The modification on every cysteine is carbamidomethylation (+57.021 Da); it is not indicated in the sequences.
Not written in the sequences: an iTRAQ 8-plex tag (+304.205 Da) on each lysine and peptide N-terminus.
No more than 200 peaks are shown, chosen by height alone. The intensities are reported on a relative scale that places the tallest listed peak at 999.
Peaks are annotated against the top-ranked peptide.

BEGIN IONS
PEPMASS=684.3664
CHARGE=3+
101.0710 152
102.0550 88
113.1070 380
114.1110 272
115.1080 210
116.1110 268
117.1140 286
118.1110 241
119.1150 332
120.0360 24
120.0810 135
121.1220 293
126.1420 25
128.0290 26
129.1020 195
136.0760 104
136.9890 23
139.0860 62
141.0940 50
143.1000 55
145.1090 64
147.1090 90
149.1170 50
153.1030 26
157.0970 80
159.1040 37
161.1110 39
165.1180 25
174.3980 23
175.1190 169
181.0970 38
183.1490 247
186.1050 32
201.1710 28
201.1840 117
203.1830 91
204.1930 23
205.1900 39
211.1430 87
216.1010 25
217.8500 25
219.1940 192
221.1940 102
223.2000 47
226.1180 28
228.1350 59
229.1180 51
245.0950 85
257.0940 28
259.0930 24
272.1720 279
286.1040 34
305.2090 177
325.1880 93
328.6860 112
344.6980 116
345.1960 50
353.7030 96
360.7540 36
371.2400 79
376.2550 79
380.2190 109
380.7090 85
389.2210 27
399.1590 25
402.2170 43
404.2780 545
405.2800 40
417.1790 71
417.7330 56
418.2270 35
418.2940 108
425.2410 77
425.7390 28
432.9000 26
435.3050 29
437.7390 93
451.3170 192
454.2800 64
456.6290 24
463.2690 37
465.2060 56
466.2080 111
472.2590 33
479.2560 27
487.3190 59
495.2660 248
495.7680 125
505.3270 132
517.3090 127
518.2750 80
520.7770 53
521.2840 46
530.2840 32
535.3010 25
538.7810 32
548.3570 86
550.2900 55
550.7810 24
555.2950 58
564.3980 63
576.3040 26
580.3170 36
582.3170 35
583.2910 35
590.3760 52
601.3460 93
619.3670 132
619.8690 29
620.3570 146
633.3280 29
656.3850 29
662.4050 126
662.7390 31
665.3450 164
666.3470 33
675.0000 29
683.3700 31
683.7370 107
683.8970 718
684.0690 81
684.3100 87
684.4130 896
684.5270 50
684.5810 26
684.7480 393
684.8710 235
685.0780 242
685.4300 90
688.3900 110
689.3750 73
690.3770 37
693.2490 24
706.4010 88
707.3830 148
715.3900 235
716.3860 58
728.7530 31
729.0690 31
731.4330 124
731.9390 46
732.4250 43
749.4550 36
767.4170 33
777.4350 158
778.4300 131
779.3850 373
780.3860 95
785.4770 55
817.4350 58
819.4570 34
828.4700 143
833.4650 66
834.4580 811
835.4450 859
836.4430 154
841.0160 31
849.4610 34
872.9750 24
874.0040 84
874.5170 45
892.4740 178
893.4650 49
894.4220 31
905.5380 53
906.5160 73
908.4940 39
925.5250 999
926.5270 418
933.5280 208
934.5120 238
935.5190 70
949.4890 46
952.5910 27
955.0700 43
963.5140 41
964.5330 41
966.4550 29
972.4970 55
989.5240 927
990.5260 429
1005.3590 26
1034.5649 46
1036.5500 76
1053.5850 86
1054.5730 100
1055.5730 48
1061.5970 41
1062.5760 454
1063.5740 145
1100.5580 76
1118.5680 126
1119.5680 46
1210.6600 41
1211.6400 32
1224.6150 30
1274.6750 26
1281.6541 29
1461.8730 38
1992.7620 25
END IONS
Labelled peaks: 175.1190 is y1+ +R, 272.1720 is y2+ +P, 371.2400 is y3+ +V, 518.2750 is y4+ +M[+15.9949], 665.3450 is y5+ +F, 779.3850 is y6+ +N, 892.4740 is y7+ +L, 989.5240 is y8+ +P, 495.2660 is y8++, 1118.5680 is y9+ +Q[+0.9840], 404.2780 is b1+ +V, 505.3270 is b2+ +T, 619.3670 is b3+ +N, 706.4010 is b4+ +S, 777.4350 is b5+ +A, 834.4580 is b6+ +G, 933.5280 is b7+ +V, 1062.5760 is b8+ +Q[+0.9840], 454.2800 is y4-CH4SO+, 601.3460 is y5-CH4SO+, 715.3900 is y6-CH4SO+, 828.4700 is y7-CH4SO+, 925.5250 is y8-CH4SO+, 972.4970 is y8-NH3+, 463.2690 is y8-CH4SO++, 1054.5730 is y9-CH4SO+, 1210.6600 is y11-CH4SO+, 487.3190 is b2-H2O+, 688.3900 is b4-H2O+, 689.3750 is b4-NH3+, 817.4350 is b6-NH3+, 905.5380 is a7+, 228.1350 is int AGV, 325.1880 is int PLN, 113.1070 is tag reporter, 114.1110 is tag reporter, 115.1080 is tag reporter, 116.1110 is tag reporter, 117.1140 is tag reporter, 118.1110 is tag reporter, 119.1150 is tag reporter, 121.1220 is tag reporter, 405.2800 is b1+ 13C, 495.7680 is y8++ 13C, 666.3470 is y5+ 13C, 690.3770 is b4-NH3+ 13C, 780.3860 is y6+ 13C, 926.5270 is y8-CH4SO+ 13C, 990.5260 is y8+ 13C, 1055.5730 is y9-CH4SO+ 13C, 1063.5740 is b8+ 13C, 1119.5680 is y9+ 13C
Candidate: VTNSAGVQ[+0.9840]PLNFM[+15.9949]VPR
Posterior probability: 98%
PTMs: deamidation on Q8 and oxidation on M13 | Formula: C83[13C]7H147N24[15N]O27S | Error: -2.5 ppm | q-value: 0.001 | From protein: Coronin (PTTT1_LOCUS38419, A0A8J9SC02) | Protein positions: 327-342

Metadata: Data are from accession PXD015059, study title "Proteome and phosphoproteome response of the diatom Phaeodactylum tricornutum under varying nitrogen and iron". The sample was obtained from Phaeodactylum tricornutum. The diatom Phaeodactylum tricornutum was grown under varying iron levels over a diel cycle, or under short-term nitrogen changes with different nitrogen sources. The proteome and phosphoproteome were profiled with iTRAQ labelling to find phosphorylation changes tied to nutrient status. The sample: material: cells. Digestion: trypsin. Data were collected on LTQ Orbitrap Velos.